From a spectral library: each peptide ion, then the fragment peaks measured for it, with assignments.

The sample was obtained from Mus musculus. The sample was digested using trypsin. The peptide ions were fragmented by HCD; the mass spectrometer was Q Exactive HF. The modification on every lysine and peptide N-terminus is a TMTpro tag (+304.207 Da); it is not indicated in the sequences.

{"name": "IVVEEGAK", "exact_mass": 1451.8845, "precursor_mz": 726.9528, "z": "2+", "mz": [173.150, 176.160, 230.171, 232.178, 233.181, 248.195, 297.202, 302.821, 304.212, 304.231, 305.215, 350.216, 388.289, 389.302, 390.305, 417.297, 417.315, 418.300, 424.263, 450.318, 451.321, 457.231, 489.374, 516.366, 517.369, 522.359, 578.377, 579.381, 588.442, 615.434, 616.438, 632.327, 680.342, 681.343, 682.350, 690.414, 707.373, 707.420, 708.424, 717.485, 717.946, 731.396, 745.481, 779.408, 781.416, 806.440, 819.456, 836.462, 837.467, 846.527, 847.454, 874.474, 874.524, 879.481, 880.486, 931.546, 936.536, 974.589, 1002.584, 1017.594, 1020.593, 1034.601, 1035.605, 1066.606, 1067.611, 1068.614, 1144.661, 1148.691, 1205.715, 1220.723, 1223.734, 1267.748, 1274.744, 1277.752, 1279.761, 1280.756, 1290.766, 1291.763, 1292.761, 1295.772, 1296.775, 1297.778], "intensity": [4, 1, 38, 4, 5, 4, 2, 2, 3, 4, 43, 2, 6, 2, 46, 5, 1, 100, 1, 1, 42, 1, 7, 3, 81, 12, 3, 50, 5, 1, 40, 1, 1, 1, 1, 5, 1, 1, 28, 4, 5, 2, 32, 1, 2, 4, 9, 1, 28, 4, 1, 1, 23, 2, 3, 18, 32, 4, 15, 3, 4, 2, 30, 1, 3, 3, 1, 6, 1, 1, 9, 1, 1, 3, 3, 4, 1, 11, 16, 26, 32, 43], "label": ["", "", "", "", "", "", "", "", "", "", "whole tag", "", "", "", "a1", "", "", "b1", "", "", "y1", "int(VVEE)", "a2", "", "b2", "y2", "", "y3", "a3", "", "b3", "", "", "", "", "y4-H2O", "", "", "y4", "a4", "p-H2O(2+)", "", "b4", "", "", "", "y5-H2O", "", "y5", "a5", "", "", "b5", "", "", "b6", "y6", "a7", "b7", "y7-H2O", "", "", "y7", "", "", "", "", "", "", "", "", "", "", "", "", "", "", "", "", "", "", ""]}
Match confidence: secure, 99%